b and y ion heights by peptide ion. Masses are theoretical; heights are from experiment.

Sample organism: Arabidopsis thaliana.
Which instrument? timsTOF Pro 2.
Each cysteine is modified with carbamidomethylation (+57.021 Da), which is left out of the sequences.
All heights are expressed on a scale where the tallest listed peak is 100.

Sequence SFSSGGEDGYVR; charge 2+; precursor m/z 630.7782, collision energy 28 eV
    MZ=494.272; ab=100; label=y4+
    MZ=795.363; ab=57; label=y7+
    MZ=852.385; ab=49; label=y8+
    MZ=939.417; ab=67; label=y9+
    MZ=1026.449; ab=66; label=y10+

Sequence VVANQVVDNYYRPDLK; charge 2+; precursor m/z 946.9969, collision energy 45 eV
    MZ=375.224; ab=100; label=y3+
    MZ=472.277; ab=37; label=y4+
    MZ=512.283; ab=83; label=b5+
    MZ=628.378; ab=34; label=y5+
    MZ=791.441; ab=45; label=y6+
    MZ=825.446; ab=12; label=b8+
    MZ=939.489; ab=69; label=b9+
    MZ=954.504; ab=46; label=y7+
    MZ=1068.547; ab=32; label=y8+
    MZ=1282.643; ab=10; label=y10+

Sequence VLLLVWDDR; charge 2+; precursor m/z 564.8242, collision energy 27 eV
    MZ=326.244; ab=37; label=b3+
    MZ=538.396; ab=79; label=b5+
    MZ=591.252; ab=52; label=y4+
    MZ=690.321; ab=66; label=y5+
    MZ=803.405; ab=100; label=y6+
    MZ=916.489; ab=47; label=y7+

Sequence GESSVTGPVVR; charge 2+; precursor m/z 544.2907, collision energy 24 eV
    MZ=274.103; ab=39; label=b3+
    MZ=361.135; ab=100; label=b4+
    MZ=460.204; ab=48; label=b5+
    MZ=470.309; ab=67; label=y4+
    MZ=527.330; ab=32; label=y5+
    MZ=561.251; ab=74; label=b6+
    MZ=618.273; ab=48; label=b7+
    MZ=628.378; ab=82; label=y6+
    MZ=727.446; ab=46; label=y7+
    MZ=814.478; ab=91; label=y8+
    MZ=901.510; ab=76; label=y9+

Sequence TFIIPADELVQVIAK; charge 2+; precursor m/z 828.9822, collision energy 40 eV
    MZ=249.123; ab=81; label=b2+
    MZ=362.207; ab=78; label=b3+
    MZ=475.292; ab=36; label=b4+
    MZ=1014.583; ab=100; label=y9+
    MZ=1085.620; ab=8; label=y10+
    MZ=1182.673; ab=90; label=y11+

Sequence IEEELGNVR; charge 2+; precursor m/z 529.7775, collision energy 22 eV
    MZ=243.134; ab=70; label=b2+
    MZ=274.187; ab=73; label=y2+
    MZ=372.177; ab=66; label=b3+
    MZ=445.252; ab=100; label=y4+
    MZ=558.336; ab=57; label=y5+
    MZ=687.378; ab=65; label=y6+
    MZ=816.421; ab=82; label=y7+
    MZ=884.436; ab=31; label=b8+
    MZ=945.464; ab=67; label=y8+

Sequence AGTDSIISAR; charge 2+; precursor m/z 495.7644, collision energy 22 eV
    MZ=333.188; ab=87; label=y3+
    MZ=432.173; ab=33; label=b5+
    MZ=446.272; ab=81; label=y4+
    MZ=559.356; ab=74; label=y5+
    MZ=646.388; ab=100; label=y6+
    MZ=761.415; ab=95; label=y7+
    MZ=862.463; ab=57; label=y8+

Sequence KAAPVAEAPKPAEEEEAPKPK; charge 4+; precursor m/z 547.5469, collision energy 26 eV
    MZ=271.176; ab=14; label=b3+
    MZ=372.261; ab=43; label=y3+
    MZ=467.298; ab=39; label=b5+
    MZ=469.313; ab=53; label=y4+
    MZ=538.335; ab=38; label=b6+
    MZ=540.350; ab=48; label=y5+
    MZ=566.330; ab=23; label=b12++
    MZ=612.809; ab=50; label=y11++
    MZ=630.851; ab=40; label=b13++
    MZ=667.377; ab=100; label=b7+
    MZ=669.393; ab=76; label=y6+
    MZ=695.372; ab=77; label=b14++
    MZ=725.383; ab=37; label=y13++
    MZ=738.414; ab=41; label=b8+
    MZ=759.894; ab=25; label=b15++
    MZ=798.436; ab=48; label=y7+
    MZ=835.467; ab=32; label=b9+
    MZ=927.478; ab=31; label=y8+
    MZ=1224.611; ab=26; label=y11+

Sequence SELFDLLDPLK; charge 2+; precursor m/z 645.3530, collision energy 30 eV
    MZ=357.250; ab=66; label=y3+
    MZ=472.277; ab=57; label=y4+
    MZ=585.361; ab=67; label=y5+
    MZ=592.261; ab=100; label=b5+
    MZ=698.445; ab=50; label=y6+
    MZ=813.472; ab=50; label=y7+
    MZ=960.540; ab=72; label=y8+
    MZ=1073.624; ab=64; label=y9+

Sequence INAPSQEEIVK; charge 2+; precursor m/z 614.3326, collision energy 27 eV
    MZ=228.134; ab=100; label=b2+
    MZ=299.171; ab=92; label=b3+
    MZ=488.308; ab=64; label=y4+
    MZ=617.350; ab=57; label=y5+
    MZ=745.409; ab=99; label=y6+
    MZ=832.441; ab=44; label=y7+
    MZ=929.494; ab=76; label=y8+
    MZ=1000.531; ab=24; label=y9+
    MZ=1114.574; ab=27; label=y10+

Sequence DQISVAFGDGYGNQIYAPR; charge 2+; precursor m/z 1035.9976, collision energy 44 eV
    MZ=244.093; ab=19; label=b2+
    MZ=343.209; ab=67; label=y3+
    MZ=357.177; ab=69; label=b3+
    MZ=444.209; ab=52; label=b4+
    MZ=506.272; ab=100; label=y4+
    MZ=614.314; ab=74; label=b6+
    MZ=619.356; ab=69; label=y5+
    MZ=747.415; ab=76; label=y6+
    MZ=761.383; ab=70; label=b7+
    MZ=818.404; ab=57; label=b8+
    MZ=861.458; ab=68; label=y7+
    MZ=918.479; ab=63; label=y8+
    MZ=1081.542; ab=67; label=y9+
    MZ=1138.564; ab=37; label=y10+
    MZ=1153.516; ab=65; label=b11+
    MZ=1210.537; ab=62; label=b12+
    MZ=1310.612; ab=26; label=y12+
    MZ=1457.681; ab=33; label=y13+

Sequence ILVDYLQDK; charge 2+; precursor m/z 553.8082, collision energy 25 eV
    MZ=326.244; ab=39; label=b3+
    MZ=390.198; ab=38; label=y3+
    MZ=503.282; ab=37; label=y4+
    MZ=604.334; ab=37; label=b5+
    MZ=666.346; ab=63; label=y5+
    MZ=781.373; ab=53; label=y6+
    MZ=880.441; ab=100; label=y7+
    MZ=993.525; ab=63; label=y8+

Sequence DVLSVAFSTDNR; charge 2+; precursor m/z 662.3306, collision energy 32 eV
    MZ=215.103; ab=93; label=b2+
    MZ=415.219; ab=56; label=b4+
    MZ=505.237; ab=31; label=y4+
    MZ=585.324; ab=44; label=b6+
    MZ=592.269; ab=49; label=y5+
    MZ=739.337; ab=100; label=y6+
    MZ=810.374; ab=45; label=y7+
    MZ=909.442; ab=45; label=y8+
    MZ=996.474; ab=95; label=y9+
    MZ=1109.559; ab=46; label=y10+